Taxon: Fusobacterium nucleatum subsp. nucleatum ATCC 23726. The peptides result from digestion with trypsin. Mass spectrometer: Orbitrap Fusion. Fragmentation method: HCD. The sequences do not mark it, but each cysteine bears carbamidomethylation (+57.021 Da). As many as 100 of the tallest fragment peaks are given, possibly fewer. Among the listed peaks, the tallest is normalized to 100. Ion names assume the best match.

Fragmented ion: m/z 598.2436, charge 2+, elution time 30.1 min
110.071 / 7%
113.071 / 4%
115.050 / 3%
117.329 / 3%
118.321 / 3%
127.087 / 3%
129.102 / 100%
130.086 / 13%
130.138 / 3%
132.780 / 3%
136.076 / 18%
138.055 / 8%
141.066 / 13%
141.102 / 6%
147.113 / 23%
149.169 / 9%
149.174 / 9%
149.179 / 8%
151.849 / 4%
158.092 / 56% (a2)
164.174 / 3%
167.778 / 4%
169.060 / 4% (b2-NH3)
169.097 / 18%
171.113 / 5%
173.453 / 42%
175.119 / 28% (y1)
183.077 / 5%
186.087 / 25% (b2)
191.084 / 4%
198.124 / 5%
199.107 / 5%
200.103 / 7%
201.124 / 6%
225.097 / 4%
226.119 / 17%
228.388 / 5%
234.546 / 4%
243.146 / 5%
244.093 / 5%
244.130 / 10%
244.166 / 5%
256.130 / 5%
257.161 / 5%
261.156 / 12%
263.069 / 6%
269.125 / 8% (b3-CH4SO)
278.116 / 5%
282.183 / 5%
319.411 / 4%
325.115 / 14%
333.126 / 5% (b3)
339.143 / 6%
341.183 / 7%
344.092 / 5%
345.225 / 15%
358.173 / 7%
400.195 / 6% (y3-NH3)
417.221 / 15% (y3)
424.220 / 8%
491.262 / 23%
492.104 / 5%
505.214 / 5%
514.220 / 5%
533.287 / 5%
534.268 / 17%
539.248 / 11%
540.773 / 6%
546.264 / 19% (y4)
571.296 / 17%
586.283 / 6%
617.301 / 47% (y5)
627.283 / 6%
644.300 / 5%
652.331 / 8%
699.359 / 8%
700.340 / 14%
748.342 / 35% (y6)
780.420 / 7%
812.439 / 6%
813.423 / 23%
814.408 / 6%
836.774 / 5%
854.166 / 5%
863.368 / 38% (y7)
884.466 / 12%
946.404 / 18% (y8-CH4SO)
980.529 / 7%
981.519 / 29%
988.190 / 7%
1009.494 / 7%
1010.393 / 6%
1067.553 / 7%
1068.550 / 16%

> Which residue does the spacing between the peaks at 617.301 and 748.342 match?
Delta = 131.041; match: methionine (M) (residue mass 131.040).

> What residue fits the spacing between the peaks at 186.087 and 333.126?
The residue matching the gap of 147.039 is methionine (M) with oxidation, residue mass 147.035.

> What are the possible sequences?
NAM[Oxidation]DMAENQR
Confidence: very strong
Alternatives: none in contention
Likely also present: NANDKIDYNK/2 at m/z 597.79, with y1 147.113, y2 261.156, y3 424.220, y4 539.248, y5 652.331, y6 780.420, y8 1009.494